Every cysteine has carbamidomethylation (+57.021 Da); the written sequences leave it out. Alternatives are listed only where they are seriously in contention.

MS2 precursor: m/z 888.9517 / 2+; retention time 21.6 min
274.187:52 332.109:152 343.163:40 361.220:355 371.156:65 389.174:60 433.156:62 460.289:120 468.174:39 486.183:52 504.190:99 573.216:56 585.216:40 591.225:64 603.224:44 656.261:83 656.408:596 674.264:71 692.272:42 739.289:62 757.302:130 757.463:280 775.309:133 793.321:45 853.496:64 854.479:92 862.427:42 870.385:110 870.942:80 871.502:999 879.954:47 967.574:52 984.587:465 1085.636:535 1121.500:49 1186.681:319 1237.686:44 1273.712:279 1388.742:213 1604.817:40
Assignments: y8+ 871.502, y6+ 656.408, y10+ 1085.636, y9+ 984.587, y3+ 361.220, y11+ 1186.681, y7+ 757.463, y12+ 1273.712, y13+ 1388.742, internal-SED 332.109, b8-H2O+ 775.309, y4+ 460.289, b5+ 504.190, y8-NH3+ 854.479, b7-H2O+ 674.264, b4-H2O+ 371.156, b6+ 591.225, y8-H2O+ 853.496, internal-TSED 433.156, b6-H2O+ 573.216, y2+ 274.187, b5-H2O+ 486.183, b11+ 1121.500, prec-H2O++ 879.954, b8+ 793.321, b7+ 692.272, y15+ 1604.817
Best hit: ATSEDSTTINTPVVSVR 0.99
Modifications: none
Formula: C73H125N21O30
Theoretical neutral mass: 1775.8901 Da
Share of listed intensity explained: 87%
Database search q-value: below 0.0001
Protein match: Lipoprotein (MXAN_4425, Q1D427)
Organism: Myxococcus xanthus
Precursor neutral mass: 1775.889 Da
Stretches of unproven order: A1-T2, S3-E4, P12-V13, V16-R17

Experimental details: Material from Myxococcus xanthus DK 1622 was analysed. Cells grown exponentially in 1% CTT broth; whole-cell SLS lysis, trypsin digest and DIA, or biotin labelling, streptavidin pull-down and on-bead digest with DDA; nanoLC C18, Orbitrap Exploris 480, HCD. Recorded for this sample: strain: DK1622 background; material: cells. The protease here was trypsin. Instrument used: Orbitrap Exploris 480. Fragmentation used: HCD.